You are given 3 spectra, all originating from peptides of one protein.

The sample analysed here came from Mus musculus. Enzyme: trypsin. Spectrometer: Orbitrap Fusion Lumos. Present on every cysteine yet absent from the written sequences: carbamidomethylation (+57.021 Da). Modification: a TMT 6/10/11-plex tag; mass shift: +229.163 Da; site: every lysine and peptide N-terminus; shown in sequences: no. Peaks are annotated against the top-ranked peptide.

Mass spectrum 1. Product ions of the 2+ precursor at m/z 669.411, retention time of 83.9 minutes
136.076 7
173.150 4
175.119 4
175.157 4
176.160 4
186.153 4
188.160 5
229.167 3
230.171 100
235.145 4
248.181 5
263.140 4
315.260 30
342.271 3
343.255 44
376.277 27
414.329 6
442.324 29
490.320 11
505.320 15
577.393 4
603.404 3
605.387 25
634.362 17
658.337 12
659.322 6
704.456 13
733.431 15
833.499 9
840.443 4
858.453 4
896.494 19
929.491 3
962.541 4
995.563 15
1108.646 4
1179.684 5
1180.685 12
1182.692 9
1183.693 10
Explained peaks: 376.277 [y1], 505.320 [y2], 634.362 [y3], 733.431 [y4], 896.494 [y5], 995.563 [y6], 343.255 [b1], 442.324 [b2], 605.387 [b3], 704.456 [b4], 833.499 [b5], 962.541 [b6], 315.260 [a1], 414.329 [a2], 577.393 [a3], 235.145 [internal VY-CO], 263.140 [internal VY], 136.076 [imm(Y)], 230.171 [cleaved tag]
Call: IVYVEEK
Estimated confidence: 0.99
Looks chimeric with: QNADISAMQDTINK/3 at m/z 669.69, with 490.320 [y2], 603.404 [y3], 658.337 [b4], 858.453 [b6], 929.491 [b7]

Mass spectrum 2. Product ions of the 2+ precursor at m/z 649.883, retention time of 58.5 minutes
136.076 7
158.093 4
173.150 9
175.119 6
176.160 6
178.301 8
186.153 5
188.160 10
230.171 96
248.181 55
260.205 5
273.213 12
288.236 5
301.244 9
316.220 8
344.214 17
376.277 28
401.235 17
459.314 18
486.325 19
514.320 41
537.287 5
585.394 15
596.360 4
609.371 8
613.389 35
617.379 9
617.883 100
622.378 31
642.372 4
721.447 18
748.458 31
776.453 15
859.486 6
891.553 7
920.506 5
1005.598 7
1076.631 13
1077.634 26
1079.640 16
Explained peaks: 376.277 [y1], 344.214 [b1], 401.235 [b2], 514.320 [b3], 613.389 [b4], 776.453 [b5], 459.314 [y2-CH4SO], 622.378 [y3-CH4SO], 721.447 [y4-CH4SO], 891.553 [y6-CH4SO], 596.360 [b4-NH3], 859.486 [b6-CH4SO], 316.220 [a1], 486.325 [a3], 585.394 [a4], 748.458 [a5], 617.883 [p-CH4SO++], 136.076 [imm(Y)], 230.171 [cleaved tag]
Call: NGLVYM(ox)K
Estimated confidence: 0.99

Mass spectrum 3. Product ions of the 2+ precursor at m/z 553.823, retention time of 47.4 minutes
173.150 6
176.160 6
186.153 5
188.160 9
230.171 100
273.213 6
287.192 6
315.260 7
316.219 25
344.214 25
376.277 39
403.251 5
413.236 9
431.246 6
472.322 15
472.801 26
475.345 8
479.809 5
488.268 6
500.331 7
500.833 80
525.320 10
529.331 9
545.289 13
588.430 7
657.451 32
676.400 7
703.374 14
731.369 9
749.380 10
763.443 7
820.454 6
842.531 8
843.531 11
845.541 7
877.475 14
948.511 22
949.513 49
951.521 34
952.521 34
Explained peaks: 376.277 [y1], 676.400 [y4], 820.454 [y6], 287.192 [b1], 344.214 [b2], 431.246 [b3], 488.268 [b4], 545.289 [b5], 731.369 [b6], 413.236 [b3-H2O], 316.219 [a2], 403.251 [a3], 703.374 [a6], 230.171 [cleaved tag]
Call: GGSGGWK
Estimated confidence: 0.99

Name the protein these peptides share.
Protein-glutamine gamma-glutamyltransferase K (Tgm1, Q9JLF6).

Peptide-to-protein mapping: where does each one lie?
GGSGGWK (187-193), NGLVYMK (481-487), IVYVEEK (514-520).

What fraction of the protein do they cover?
Of the 815 residues in the protein, the peptides cover 21, or 3%.